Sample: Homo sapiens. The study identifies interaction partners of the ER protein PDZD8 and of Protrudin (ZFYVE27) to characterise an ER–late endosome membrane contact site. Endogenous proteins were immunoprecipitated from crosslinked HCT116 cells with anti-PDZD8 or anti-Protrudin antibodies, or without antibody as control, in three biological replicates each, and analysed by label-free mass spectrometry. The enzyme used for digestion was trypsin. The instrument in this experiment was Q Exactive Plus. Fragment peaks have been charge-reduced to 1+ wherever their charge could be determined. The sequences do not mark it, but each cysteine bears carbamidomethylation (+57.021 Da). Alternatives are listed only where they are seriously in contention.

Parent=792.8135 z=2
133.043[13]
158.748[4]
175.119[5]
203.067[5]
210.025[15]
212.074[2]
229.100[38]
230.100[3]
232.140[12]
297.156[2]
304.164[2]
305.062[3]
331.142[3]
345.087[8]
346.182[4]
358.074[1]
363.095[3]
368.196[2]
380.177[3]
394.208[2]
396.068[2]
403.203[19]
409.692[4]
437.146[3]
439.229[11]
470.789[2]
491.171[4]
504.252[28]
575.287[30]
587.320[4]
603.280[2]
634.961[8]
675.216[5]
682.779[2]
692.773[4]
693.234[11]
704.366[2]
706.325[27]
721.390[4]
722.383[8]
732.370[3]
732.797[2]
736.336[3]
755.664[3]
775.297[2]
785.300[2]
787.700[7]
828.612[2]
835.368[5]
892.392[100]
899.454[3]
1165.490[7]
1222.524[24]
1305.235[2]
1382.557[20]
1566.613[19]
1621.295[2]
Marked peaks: 175.119 y1 | 1382.557 y12 | 203.067 b2 | 682.779 y12-18^2 | 133.043 immonium C(cam)
Proposed sequence: DSDMGSRPESMGCR (60%)